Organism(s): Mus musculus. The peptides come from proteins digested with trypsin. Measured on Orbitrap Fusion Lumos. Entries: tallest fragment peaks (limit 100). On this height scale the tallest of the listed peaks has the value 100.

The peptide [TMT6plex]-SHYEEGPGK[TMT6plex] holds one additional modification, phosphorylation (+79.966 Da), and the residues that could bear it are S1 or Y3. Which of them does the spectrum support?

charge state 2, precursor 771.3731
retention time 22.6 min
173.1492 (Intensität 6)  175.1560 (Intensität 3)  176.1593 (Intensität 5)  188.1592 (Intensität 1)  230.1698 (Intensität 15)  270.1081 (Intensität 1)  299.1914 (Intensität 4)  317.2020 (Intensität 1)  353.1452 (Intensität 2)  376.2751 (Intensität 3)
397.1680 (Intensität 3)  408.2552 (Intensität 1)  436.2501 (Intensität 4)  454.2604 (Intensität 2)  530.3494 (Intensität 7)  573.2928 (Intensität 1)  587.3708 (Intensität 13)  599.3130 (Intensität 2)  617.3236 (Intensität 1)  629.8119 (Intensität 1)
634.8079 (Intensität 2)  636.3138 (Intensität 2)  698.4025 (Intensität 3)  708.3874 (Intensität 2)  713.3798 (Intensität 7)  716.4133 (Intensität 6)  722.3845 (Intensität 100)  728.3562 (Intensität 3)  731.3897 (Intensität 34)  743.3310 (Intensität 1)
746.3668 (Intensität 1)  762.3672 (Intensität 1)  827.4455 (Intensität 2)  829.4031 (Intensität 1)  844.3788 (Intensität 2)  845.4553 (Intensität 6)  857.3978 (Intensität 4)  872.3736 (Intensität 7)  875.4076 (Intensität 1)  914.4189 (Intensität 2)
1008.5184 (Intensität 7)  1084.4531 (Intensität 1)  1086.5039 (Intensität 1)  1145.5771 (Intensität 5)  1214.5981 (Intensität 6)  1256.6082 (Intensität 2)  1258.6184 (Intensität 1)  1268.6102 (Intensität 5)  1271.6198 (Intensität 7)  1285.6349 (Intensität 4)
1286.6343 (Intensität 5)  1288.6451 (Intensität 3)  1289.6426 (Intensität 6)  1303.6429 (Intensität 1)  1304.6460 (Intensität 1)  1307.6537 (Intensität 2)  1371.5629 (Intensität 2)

For b1 at 397.1680, y7 at 1008.5184 and y8 at 1145.5771, S1 gives a match and placement on Y3 gives none. The modification sits at S1, so the peptide is [TMT6plex]-S[Phospho]HYEEGPGK[TMT6plex].

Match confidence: 0.99
Ions assigned: {"parent-H3PO4++": 722.3845, "tag ion": 230.1698, "y4": 587.3708, "y7": 1008.5184, "y3": 530.3494, "y6": 845.4553, "y5": 716.4133, "y8": 1145.5771, "b2-H3PO4": 436.2501, "b5-H3PO4": 857.3978, "b1": 397.1680, "b4-H3PO4": 728.3562, "y1": 376.2751, "y5-H2O": 698.4025, "y6-H2O": 827.4455, "b3-H3PO4": 599.3130, "b6-H3PO4": 914.4189, "y8++": 573.2928, "parent-H2O++": 762.3672}